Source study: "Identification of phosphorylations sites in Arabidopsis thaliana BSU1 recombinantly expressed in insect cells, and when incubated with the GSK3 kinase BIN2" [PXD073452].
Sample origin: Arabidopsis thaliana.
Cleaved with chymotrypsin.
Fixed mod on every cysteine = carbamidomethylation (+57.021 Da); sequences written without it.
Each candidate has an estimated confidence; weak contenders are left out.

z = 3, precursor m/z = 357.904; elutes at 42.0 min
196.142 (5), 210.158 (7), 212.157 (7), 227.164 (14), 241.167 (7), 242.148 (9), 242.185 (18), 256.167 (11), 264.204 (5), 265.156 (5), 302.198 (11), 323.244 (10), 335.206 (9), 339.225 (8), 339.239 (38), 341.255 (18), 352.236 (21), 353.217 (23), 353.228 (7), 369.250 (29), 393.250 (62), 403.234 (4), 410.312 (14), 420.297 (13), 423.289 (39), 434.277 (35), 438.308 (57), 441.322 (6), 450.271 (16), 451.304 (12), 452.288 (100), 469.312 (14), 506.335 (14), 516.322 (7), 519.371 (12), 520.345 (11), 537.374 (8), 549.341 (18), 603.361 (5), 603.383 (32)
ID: QLKVPIKVF (confidence 0.99)
Modifications: none
Molecular formula: C53H90N12O11
Bonds covered: 5 of 8
Observed mass: 1070.690 Da
Peaks accounted for:
242.148 → b2
242.185 → int. LK
265.156 → y2
302.198 → y5++
339.239 → int. PIK
341.255 → int. LKV
352.236 → b3-H2O
353.217 → b3-NH3
393.250 → y3
438.308 → int. LKVP
441.322 → a4
451.304 → b4-H2O
452.288 → b4-NH3
469.312 → b4
506.335 → y4
549.341 → b5-NH3
603.383 → y5